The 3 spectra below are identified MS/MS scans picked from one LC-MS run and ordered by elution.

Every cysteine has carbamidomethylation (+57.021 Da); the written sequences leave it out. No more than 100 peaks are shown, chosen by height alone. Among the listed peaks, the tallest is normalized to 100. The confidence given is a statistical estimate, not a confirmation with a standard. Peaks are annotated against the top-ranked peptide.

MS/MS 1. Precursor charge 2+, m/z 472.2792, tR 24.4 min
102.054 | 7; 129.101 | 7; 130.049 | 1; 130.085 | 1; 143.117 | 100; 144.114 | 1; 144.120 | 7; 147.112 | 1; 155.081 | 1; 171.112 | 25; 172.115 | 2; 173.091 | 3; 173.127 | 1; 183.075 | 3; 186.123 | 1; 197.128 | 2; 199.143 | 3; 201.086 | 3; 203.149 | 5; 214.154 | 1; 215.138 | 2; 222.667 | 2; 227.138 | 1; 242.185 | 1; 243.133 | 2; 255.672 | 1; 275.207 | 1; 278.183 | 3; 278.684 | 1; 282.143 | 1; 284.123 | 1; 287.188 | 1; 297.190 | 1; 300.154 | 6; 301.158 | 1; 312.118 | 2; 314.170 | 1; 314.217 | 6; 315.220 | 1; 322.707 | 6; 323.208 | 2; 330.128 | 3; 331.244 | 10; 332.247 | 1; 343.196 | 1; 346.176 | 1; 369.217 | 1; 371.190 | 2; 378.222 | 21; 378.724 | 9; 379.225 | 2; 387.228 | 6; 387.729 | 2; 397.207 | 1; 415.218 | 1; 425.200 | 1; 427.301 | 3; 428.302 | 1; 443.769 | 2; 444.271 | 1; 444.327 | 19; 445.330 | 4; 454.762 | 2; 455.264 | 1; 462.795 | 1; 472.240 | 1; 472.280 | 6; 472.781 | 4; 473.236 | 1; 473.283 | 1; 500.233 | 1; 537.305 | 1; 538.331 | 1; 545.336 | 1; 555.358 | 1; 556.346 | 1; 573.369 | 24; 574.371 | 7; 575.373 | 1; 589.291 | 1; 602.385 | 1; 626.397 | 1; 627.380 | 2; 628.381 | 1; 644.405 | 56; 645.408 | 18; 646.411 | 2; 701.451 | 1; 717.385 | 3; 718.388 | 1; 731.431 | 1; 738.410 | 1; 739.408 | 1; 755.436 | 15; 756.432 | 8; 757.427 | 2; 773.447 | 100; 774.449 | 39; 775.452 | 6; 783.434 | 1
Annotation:
| m/z | ion |
|---|---|
| 102.05 | E immonium |
| 143.12 | a2 |
| 144.12 | a2 iso1 |
| 171.11 | b2 |
| 172.12 | b2 iso1 |
| 173.09 | int EA-CO |
| 183.08 | int EA-H2O |
| 186.12 | y1-NH3 |
| 201.09 | int EA |
| 203.15 | y1 |
| 215.14 | int IE-CO |
| 242.19 | int IK |
| 243.13 | int IE |
| 278.18 | y4-H2O^2+ |
| 278.68 | y4-H2O^2+ iso1 |
| 282.14 | b3-H2O |
| 287.19 | y4^2+ |
| 300.15 | b3 |
| 301.16 | b3 iso1 |
| 312.12 | int EAE-H2O |
| 314.17 | int IEA |
| 314.22 | y2-NH3 |
| 315.22 | y2-NH3 iso1 |
| 322.71 | y5^2+ |
| 323.21 | y5^2+ iso1 |
| 330.13 | int EAE |
| 331.24 | y2 |
| 332.25 | y2 iso1 |
| 343.20 | a4 |
| 371.19 | b4 |
| 378.22 | y6-H2O^2+ |
| 378.72 | y6-H2O^2+ iso1 |
| 379.23 | y6-H2O^2+ iso2 |
| 387.23 | y6^2+ |
| 387.73 | y6^2+ iso1 |
| 427.30 | y3-NH3 |
| 428.30 | y3-NH3 iso1 |
| 443.77 | y7^2+ |
| 444.27 | y7^2+ iso1 |
| 444.33 | y3 |
| 445.33 | y3 iso1 |
| 472.24 | a5 |
| 472.28 | precursor^2+ |
| 472.78 | precursor^2+ iso1 |
| 473.28 | precursor^2+ iso2 |
| 500.23 | b5 |
| 555.36 | y4-H2O |
| 556.35 | y4-NH3 |
| 573.37 | y4 |
| 574.37 | y4 iso1 |
| 575.37 | y4 iso2 |
| 626.40 | y5-H2O |
| 627.38 | y5-NH3 |
| 628.38 | y5-NH3 iso1 |
| 644.41 | y5 |
| 645.41 | y5 iso1 |
| 646.41 | y5 iso2 |
| 755.44 | y6-H2O |
| 773.45 | y6 |
| 774.45 | y6 iso1 |
| 775.45 | y6 iso2 |
Candidate sequences: {"GIEAEIKR(+28.03)": "good"}

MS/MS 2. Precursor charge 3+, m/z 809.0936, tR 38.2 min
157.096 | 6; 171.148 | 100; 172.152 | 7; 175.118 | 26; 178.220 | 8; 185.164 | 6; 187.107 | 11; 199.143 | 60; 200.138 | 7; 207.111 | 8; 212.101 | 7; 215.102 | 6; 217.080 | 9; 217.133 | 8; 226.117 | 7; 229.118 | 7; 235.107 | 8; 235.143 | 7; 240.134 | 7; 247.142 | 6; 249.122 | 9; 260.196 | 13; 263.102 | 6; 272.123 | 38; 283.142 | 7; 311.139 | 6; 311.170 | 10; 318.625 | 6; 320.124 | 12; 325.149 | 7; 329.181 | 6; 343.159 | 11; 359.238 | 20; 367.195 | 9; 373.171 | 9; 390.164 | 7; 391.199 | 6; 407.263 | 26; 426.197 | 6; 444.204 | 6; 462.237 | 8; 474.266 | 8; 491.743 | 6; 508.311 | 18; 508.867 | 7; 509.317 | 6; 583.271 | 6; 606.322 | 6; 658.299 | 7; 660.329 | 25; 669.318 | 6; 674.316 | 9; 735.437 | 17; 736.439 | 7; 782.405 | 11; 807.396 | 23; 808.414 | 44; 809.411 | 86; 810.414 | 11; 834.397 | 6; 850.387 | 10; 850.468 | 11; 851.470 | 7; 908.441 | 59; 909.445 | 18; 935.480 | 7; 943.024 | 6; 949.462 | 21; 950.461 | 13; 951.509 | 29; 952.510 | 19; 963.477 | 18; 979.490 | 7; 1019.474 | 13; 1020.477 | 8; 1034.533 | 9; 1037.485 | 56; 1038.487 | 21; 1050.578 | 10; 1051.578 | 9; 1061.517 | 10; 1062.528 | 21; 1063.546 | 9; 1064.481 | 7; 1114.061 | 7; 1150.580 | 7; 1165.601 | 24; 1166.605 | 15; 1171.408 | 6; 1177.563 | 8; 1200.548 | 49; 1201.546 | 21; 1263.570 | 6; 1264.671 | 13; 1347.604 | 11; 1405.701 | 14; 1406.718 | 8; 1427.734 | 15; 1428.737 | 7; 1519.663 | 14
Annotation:
| m/z | ion |
|---|---|
| 171.15 | a2 |
| 172.15 | a2 iso1 |
| 199.14 | b2 |
| 260.20 | y2 |
| 311.17 | int NLT-H2O |
| 329.18 | int NLT |
| 343.16 | int DNL |
| 373.17 | int N(+0.98)EK |
| 407.26 | y3 |
| 444.20 | int TDNL |
| 508.31 | y4 |
| 509.32 | y4 iso1 |
| 735.44 | y6 |
| 736.44 | y6 iso1 |
| 850.47 | y7 |
| 851.47 | y7 iso1 |
| 951.51 | y8 |
| 952.51 | y8 iso1 |
| 1050.58 | y9 |
| 1051.58 | y9 iso1 |
| 1165.60 | y10 |
| 1166.61 | y10 iso1 |
| 1264.67 | y11 |
| 1427.73 | y12 |
| 1428.74 | y12 iso1 |
Candidate sequences: {"VVLN(+0.98)EKDKAYVDVTDNLTFLK": "good"}

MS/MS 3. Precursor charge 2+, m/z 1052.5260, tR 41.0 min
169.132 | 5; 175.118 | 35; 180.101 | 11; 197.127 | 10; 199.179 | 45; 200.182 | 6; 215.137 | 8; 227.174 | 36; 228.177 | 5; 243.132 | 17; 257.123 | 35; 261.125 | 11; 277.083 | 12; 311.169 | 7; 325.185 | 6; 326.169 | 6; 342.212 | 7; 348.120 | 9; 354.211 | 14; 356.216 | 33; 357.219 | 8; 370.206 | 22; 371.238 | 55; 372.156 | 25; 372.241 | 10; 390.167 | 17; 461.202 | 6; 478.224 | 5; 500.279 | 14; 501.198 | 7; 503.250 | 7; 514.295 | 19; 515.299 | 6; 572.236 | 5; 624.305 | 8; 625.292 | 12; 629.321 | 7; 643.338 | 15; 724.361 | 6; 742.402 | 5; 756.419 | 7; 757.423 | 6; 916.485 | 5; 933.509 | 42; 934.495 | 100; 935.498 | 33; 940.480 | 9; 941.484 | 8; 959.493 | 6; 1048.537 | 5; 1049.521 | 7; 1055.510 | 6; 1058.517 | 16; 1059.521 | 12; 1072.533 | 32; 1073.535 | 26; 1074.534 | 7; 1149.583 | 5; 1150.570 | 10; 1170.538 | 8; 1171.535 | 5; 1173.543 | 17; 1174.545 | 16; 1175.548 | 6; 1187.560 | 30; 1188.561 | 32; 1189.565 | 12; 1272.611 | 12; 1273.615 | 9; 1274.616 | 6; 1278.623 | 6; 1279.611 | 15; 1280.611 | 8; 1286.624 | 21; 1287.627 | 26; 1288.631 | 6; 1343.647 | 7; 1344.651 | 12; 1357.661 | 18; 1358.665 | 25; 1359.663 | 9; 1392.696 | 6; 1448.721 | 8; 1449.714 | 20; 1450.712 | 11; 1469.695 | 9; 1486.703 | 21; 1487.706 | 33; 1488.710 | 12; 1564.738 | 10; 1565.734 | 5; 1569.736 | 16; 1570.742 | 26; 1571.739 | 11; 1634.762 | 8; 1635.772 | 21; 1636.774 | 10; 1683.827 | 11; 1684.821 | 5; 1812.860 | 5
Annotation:
| m/z | ion |
|---|---|
| 175.12 | y1 |
| 257.12 | b3 |
| 326.17 | int DPI |
| 342.21 | a4 |
| 370.21 | b4 |
| 461.20 | y4-NH3 |
| 478.22 | y4 |
| 625.29 | y5 |
| 724.36 | y6 |
| 916.49 | y8-H2O |
| 934.50 | y8 |
| 935.50 | y8 iso1 |
| 1049.52 | y9 |
| 1150.57 | y10 |
| 1279.61 | y11 |
| 1280.61 | y11 iso1 |
| 1392.70 | y12 |
| 1449.71 | y13 |
| 1450.71 | y13 iso1 |
| 1564.74 | y14 |
| 1565.73 | y14 iso1 |
| 1635.77 | y15 |
| 1636.77 | y15 iso1 |
Candidate sequences: {"GAQLVADGLETDPIVFTSN(+0.98)R": "firm"}

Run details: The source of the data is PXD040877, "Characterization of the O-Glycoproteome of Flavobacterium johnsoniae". The sample was taken from Flavobacterium johnsoniae UW101. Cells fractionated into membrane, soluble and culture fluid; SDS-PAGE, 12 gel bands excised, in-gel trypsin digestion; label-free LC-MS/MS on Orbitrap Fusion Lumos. Sample details: strain: UW101; material: soluble fraction; extract: SDS-PAGE gel bands, trypsin digest. Enzyme used for proteolysis: trypsin. The instrument in this experiment was Orbitrap Fusion Lumos.